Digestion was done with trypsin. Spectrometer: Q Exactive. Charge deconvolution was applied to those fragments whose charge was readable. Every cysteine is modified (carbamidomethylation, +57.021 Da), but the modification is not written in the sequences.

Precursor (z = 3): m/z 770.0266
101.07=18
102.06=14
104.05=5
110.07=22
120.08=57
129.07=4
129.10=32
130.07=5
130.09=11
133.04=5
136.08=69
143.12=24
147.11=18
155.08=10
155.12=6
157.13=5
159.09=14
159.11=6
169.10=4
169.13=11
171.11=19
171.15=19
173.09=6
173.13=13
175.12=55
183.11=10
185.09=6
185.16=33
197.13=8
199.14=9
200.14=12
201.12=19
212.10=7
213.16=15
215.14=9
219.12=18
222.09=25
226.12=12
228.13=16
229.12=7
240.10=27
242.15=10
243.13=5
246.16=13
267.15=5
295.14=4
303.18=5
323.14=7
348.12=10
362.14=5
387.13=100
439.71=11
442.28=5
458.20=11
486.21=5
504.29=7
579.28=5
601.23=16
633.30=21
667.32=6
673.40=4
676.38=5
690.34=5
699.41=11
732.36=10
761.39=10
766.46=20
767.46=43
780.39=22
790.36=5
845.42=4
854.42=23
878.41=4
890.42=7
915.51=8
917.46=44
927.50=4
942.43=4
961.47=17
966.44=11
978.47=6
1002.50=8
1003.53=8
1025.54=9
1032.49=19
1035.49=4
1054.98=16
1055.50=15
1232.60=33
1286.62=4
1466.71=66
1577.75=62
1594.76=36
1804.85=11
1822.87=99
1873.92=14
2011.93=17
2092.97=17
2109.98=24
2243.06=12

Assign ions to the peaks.
| m/z | ion |
|---|---|
| 175.12 | y(1) +R |
| 504.29 | y(4) +SNK |
| 780.39 | y(6) +FE |
| 917.46 | y(7) +H |
| 1032.49 | y(8) +D |
| 1232.60 | y(10) +SI |
| 690.34 | y(11)++ +F |
| 1466.71 | y(12) +S |
| 1594.76 | y(13) +Q |
| 854.42 | y(14)++ +L |
| 1822.87 | y(15) +D |
| 961.47 | y(16)++ +V |
| 240.10 | b(2) +(pyro)-QQ |
| 387.13 | b(3) +M(ox) |
| 486.21 | b(4) +V |
| 601.23 | b(5) +D |
| 1577.75 | y(13)-NH3 |
| 845.42 | y(14)-H2O++ |
| 1804.85 | y(15)-H2O |
| 222.09 | b(2)-H2O |
| 323.14 | b(3)-CH4SO |
| 212.10 | a(2) |
| 458.20 | a(4) |
| 173.13 | SI-CO internal |
| 183.11 | SI-H2O internal |
| 201.12 | SI internal |
| 229.12 | DL internal |
| 242.15 | LQ internal |
| 101.07 | Imm-Q |
| 102.06 | Imm-E |
| 104.05 | Imm-M |
| 110.07 | Imm-H |
| 120.08 | Imm-F |

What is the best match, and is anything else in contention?
(pyro)-QQM(ox)VDLQSFSIDHFESNKR, secure, 99%

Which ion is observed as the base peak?
You are looking at b(3) at m/z 387.13, which corresponds to the first 3 residues (QQM), charge 1+.